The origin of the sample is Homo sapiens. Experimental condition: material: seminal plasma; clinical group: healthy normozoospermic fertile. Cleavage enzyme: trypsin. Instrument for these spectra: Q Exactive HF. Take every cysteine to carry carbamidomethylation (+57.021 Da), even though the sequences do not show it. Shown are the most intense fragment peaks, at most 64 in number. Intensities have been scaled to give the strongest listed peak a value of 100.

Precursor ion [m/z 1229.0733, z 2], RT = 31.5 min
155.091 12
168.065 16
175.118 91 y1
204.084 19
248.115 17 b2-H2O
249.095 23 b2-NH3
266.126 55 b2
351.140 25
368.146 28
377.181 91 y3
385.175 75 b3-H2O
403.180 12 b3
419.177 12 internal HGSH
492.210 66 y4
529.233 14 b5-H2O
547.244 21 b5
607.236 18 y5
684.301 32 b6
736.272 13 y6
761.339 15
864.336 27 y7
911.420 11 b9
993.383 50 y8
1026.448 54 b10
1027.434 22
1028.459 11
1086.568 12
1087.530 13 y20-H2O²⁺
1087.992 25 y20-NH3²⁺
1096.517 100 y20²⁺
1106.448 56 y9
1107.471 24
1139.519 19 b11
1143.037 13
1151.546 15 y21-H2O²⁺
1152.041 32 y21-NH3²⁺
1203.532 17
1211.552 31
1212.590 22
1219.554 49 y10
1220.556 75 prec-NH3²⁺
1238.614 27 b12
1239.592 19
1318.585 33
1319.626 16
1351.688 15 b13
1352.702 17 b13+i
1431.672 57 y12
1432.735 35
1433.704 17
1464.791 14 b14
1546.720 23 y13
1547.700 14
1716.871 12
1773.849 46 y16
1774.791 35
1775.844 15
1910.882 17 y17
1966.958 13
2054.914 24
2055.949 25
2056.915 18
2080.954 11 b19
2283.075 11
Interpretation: HQHGSHGGLDIVIIEQEDDSDR
Conf.: confident, 99%
Elemental formula: C101H157N33O39
Mass error: +0.2 ppm
Share of listed intensity explained: 70%
Protein match: Semenogelin-1 (SEMG1, P04279)
Protein positions: 426-447
Protein's organism: Homo sapiens
Measured neutral mass: 2456.132 Da